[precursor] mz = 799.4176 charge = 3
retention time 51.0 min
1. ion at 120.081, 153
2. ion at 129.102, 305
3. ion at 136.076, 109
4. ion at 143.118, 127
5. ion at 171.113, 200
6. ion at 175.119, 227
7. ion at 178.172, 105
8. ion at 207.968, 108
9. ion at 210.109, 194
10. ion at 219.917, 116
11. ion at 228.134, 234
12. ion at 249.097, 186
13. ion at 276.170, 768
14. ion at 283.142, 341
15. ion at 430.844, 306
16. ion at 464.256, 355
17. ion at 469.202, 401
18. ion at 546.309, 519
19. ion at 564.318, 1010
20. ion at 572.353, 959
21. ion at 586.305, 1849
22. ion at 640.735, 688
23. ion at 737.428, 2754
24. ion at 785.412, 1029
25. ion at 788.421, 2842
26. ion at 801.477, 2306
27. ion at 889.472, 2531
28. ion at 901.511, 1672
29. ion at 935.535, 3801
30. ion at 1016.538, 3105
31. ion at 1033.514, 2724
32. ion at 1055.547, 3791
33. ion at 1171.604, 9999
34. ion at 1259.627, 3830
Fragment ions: 175.119 (y1 +R), 889.472 (y9), 1171.604 (y12 +PGQ), 586.305 (y12^2), 1055.547 (b10), 1033.514 (b21^2), 143.118 (VA-28 internal), 171.113 (VA internal), 283.142 (PGQ internal), 469.202 (PGQGE internal)
Peptide: DGNDKVLLAEVAPGQGETLASGVR
Probability correct: 60%

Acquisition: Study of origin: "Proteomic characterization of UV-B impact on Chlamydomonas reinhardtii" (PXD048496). Derived from Chlamydomonas reinhardtii. Sample conditions: material: cells, membrane-enriched pellet; treatment: control (UV-B blocked); time: 16 h; medium: High Salt Medium. Proteins were subjected to digestion with trypsin. Source instrument: Q Exactive HF.